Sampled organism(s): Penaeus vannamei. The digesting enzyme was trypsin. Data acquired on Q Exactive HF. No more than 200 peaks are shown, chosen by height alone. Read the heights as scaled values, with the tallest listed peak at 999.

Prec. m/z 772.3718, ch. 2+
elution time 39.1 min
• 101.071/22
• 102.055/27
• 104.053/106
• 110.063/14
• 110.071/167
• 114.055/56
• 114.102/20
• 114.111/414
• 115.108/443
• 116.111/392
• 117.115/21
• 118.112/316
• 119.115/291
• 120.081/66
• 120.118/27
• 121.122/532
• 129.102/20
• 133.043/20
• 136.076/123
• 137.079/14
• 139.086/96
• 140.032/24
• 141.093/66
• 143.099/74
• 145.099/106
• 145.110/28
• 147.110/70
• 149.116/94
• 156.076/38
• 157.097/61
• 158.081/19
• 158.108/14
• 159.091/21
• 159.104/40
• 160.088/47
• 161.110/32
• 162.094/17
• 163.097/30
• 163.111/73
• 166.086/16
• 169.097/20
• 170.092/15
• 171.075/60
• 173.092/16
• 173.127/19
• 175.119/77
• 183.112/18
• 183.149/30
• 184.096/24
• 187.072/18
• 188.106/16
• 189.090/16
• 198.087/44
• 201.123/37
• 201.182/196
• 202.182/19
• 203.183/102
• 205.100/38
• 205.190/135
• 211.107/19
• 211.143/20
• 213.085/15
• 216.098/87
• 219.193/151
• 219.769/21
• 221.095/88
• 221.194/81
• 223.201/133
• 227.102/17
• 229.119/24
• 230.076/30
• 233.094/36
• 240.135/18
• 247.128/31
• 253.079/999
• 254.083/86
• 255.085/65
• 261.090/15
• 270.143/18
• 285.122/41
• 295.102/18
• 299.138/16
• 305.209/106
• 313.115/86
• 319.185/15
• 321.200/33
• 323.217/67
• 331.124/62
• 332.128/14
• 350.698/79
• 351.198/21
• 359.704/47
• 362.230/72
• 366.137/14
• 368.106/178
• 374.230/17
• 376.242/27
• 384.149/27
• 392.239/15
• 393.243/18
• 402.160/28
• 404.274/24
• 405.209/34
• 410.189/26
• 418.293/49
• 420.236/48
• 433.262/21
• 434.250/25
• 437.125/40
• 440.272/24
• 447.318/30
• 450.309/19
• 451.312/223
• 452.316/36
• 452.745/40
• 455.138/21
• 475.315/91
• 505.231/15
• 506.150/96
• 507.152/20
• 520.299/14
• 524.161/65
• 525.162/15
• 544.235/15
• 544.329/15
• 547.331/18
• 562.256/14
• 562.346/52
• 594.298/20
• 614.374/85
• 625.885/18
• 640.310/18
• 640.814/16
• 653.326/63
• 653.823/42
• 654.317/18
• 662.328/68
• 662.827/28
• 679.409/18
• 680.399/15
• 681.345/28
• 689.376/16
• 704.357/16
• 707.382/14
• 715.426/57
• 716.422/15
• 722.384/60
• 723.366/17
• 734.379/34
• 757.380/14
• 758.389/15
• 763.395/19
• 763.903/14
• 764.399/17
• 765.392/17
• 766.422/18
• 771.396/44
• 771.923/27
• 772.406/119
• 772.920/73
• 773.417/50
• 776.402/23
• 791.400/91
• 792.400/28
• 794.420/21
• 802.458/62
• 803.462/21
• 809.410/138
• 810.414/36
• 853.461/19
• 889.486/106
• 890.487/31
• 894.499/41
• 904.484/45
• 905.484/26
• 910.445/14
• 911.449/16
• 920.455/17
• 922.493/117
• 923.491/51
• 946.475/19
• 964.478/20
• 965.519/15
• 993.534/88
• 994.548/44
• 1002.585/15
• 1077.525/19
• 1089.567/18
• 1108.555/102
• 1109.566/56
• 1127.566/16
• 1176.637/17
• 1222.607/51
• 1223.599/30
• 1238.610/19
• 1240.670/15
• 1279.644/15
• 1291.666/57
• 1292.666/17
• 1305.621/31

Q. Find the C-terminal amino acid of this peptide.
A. A = alanine.

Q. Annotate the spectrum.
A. y2 = 221.095, b1 = 362.230, b2 = 475.315, b3 = 562.346, b4 = 722.384, b5 = 809.410, b6 = 922.493, b7 = 993.534, b8 = 1108.555, b9 = 1222.607, b3-H2O = 544.329, b4-H2O = 704.357, b5-H2O = 791.400, b6-H2O = 904.484, b10-H2O = 1305.621, a2 = 447.318, a6 = 894.499, Imm-M = 104.053, Imm-C(cam) = 133.043, reporter = 114.102, reporter = 114.111, reporter = 115.108, reporter = 116.111, reporter = 117.115, reporter = 118.112, reporter = 119.115, reporter = 120.118, reporter = 121.122, b5-H2O+i = 792.400, b5+i = 810.414, b6-H2O+i = 905.484, b6+i = 923.491, b8+i = 1109.566

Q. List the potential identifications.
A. [+304.2054]-GLSC[+57.0215]SLADNTMA
Assignment confidence: near certain, 99%
Runners-up: nothing close

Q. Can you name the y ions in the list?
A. y2.